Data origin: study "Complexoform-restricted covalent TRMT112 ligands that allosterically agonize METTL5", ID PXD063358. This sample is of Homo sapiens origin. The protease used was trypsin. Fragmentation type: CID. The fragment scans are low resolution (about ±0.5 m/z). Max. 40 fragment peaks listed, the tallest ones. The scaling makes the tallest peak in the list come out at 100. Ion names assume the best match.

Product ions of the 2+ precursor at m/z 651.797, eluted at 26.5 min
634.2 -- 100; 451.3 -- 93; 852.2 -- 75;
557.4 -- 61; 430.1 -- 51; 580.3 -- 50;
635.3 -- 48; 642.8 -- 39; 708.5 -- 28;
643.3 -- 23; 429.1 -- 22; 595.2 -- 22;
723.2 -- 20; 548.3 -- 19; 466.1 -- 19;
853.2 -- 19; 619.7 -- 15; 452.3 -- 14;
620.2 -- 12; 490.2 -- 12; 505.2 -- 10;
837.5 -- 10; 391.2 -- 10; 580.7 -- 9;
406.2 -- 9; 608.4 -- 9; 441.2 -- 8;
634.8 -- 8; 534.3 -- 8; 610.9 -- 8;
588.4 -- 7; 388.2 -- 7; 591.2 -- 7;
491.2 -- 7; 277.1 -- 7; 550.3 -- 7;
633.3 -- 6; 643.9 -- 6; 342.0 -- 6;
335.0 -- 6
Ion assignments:
* 451.3 = y1
* 580.3 = y2
* 708.5 = y3
* 837.5 = y4
* 557.4 = y6 2+
* 466.1 = b3
* 595.2 = b4
* 723.2 = b5
* 852.2 = b6
* 642.8 = precursor-H2O 2+
* 452.3 = y1 isotope
* 853.2 = b6 isotope
Best candidate: (+42.01)-M(+15.99)EM(+15.99)EQEK(+304.21)
Match probability: 99%
Modified residues: acetylation on the N-terminus, oxidation on M1, oxidation on M3 and a TMTpro tag on K7; Calculated mass: 1301.5804 Da; Matched intensity: 50%; Bond coverage: 5 of 6; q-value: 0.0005; Source protein: NAD kinase (NADK, O95544); Residues: 1-7; Protein's organism: Homo sapiens; Neutral mass: 1301.579 Da; Residues whose order the peaks leave open: E2-M3